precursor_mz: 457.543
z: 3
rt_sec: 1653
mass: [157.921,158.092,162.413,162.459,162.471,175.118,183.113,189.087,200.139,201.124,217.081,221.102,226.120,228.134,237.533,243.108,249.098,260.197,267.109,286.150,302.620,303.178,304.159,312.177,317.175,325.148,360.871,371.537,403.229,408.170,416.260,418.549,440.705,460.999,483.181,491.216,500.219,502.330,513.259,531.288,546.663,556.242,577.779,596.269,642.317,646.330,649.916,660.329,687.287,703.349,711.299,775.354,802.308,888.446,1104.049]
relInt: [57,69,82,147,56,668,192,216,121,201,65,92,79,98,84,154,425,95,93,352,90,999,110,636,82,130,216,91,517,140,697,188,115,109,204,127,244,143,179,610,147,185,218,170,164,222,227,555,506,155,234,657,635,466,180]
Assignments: 158.092 y1-NH3, 175.118 y1, 189.087 a2, 217.081 b2, 249.098 int(EH-H2O), 267.109 int(EH), 286.150 y2-NH3, 303.178 y2, 416.260 y3, 483.181 b4, 513.259 y8^2, 531.288 y4, 577.779 y9^2, 596.269 b5, 642.317 y5-H2O, 660.329 y5, 711.299 b6, 775.354 y6, 888.446 y7
Putative peptide: DTEHIDEDIQR, probability 99%
Calculated mass: 1369.6110 Da
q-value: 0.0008
Measured neutral mass: 1369.607 Da
Peptide ends: one end was not made by the enzyme
Order not fixed by the main ion series: D1-T2

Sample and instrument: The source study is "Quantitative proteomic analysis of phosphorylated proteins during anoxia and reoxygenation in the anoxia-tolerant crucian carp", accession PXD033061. The origin of the sample is Carassius carassius. Enzymatic digestion was performed using trypsin. The data come from Q Exactive.